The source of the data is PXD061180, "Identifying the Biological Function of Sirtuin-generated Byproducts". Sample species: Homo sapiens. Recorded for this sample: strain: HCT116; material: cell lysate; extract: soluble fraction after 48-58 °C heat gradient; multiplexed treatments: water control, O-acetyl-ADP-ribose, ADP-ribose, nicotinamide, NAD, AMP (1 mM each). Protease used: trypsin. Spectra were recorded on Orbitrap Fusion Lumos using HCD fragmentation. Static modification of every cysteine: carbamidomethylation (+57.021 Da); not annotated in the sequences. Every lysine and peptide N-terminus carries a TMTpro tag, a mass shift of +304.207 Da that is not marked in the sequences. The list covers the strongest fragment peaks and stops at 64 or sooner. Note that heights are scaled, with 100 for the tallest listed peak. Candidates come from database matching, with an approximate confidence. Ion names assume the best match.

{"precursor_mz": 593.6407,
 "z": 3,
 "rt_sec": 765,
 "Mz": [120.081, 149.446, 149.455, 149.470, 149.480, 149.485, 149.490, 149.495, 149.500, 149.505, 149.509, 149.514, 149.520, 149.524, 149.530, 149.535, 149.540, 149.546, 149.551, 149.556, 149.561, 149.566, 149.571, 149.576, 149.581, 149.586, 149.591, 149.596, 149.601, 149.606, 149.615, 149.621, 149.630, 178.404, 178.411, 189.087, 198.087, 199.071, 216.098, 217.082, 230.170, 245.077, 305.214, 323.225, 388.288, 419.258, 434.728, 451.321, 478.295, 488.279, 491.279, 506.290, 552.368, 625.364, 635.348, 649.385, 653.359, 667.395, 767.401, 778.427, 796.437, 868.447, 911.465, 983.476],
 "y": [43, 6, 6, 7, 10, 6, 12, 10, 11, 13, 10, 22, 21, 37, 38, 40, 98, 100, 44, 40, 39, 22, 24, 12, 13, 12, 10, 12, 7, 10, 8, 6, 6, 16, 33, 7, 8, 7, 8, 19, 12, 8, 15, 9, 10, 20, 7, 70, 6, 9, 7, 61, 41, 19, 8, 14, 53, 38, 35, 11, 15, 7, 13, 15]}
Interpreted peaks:
immonium F	120.081
cleaved tag	305.214
b1	419.258
y1	451.321
a2	478.295
b2-H2O	488.279
b2	506.290
y2	552.368
a3	625.364
b3-H2O	635.348
y3-H2O	649.385
b3	653.359
y3	667.395
b4	767.401
y4-H2O	778.427
y4	796.437
b5	868.447
y5	911.465
b6	983.476
Possible sequences: {"NSFNTDEDTK": "99%"}
PTMs: only the fixed ones | Formula: C63[13C]14H121N15[15N]4O28 | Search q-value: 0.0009 | Protein match: UTP--glucose-1-phosphate uridylyltransferase (UGP2, Q16851) | Neutral mass: 1777.900 Da | Peptide ends: one end was not made by the enzyme | Order not shown by the fragments: none